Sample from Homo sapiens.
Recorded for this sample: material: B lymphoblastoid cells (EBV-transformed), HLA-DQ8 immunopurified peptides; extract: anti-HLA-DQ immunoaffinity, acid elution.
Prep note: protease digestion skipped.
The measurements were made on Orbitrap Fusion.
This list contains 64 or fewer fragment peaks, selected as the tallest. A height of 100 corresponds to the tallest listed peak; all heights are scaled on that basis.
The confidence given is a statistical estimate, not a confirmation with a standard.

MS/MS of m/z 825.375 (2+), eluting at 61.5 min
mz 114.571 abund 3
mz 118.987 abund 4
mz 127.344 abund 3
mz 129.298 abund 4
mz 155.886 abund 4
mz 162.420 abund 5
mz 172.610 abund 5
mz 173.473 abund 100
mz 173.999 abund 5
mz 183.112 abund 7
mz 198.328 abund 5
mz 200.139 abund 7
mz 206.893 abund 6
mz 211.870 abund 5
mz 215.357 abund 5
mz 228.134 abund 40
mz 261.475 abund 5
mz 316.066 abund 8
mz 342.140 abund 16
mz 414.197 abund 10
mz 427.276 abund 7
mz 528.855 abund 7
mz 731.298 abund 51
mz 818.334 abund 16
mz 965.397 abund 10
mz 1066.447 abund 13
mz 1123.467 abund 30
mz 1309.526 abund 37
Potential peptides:
- INIDAGTFSPYEHGE 99%
Modified residues: none
Elemental formula: C73H104N18O26
Monoisotopic mass: 1648.7369 Da
Intensity explained: 55%
Bond coverage: 8 of 14
Order not fixed by the main ion series: I1-N2, D4-A5, P10-E12, H13-E15
Peak assignments: a2 (200.139) | b2 (228.134) | y3 (342.140) | int(NIDA) (414.197) | y6 (731.298) | y7 (818.334) | y8 (965.397) | y9 (1066.447) | y10 (1123.467) | y12 (1309.526)